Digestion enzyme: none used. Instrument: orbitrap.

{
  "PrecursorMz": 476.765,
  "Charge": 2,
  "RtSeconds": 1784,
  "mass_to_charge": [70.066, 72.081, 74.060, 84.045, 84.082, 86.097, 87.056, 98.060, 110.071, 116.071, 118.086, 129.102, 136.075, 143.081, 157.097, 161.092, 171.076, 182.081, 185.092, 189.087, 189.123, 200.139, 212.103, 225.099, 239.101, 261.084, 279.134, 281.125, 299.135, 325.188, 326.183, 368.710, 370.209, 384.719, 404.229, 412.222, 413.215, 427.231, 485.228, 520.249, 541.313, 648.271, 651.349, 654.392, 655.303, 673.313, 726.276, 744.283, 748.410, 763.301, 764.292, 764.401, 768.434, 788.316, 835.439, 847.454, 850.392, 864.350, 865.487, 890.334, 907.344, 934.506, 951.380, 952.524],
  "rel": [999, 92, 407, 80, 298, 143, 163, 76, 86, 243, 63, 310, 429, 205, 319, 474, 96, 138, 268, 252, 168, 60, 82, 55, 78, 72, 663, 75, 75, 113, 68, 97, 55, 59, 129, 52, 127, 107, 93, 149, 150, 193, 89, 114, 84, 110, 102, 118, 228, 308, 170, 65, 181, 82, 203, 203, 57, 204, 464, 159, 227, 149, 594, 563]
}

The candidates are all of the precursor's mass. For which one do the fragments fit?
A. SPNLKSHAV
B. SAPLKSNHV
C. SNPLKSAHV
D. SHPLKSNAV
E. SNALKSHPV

The answer is A, SPNLKSHAV. The matched b and y ions number 14 for A, 3 for B, 9 for C, 6 for D and 3 for E.

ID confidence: confident
Ion assignments:
ion	m/z
y1	118.086
y2	189.123
y3	326.183
y4	413.215
y5	541.313
y6	654.392
y7	768.434
y7++	384.719
y8	865.487
b2	185.092
b3	299.135
b4	412.222
b7	764.401
b8	835.439
b3-H2O	281.125
a2	157.097
precursor	952.524
internal-PNL	325.188
immonium P	70.066
immonium V	72.081
immonium K-NH3	84.082
immonium L/I	86.097
immonium N	87.056
immonium H	110.071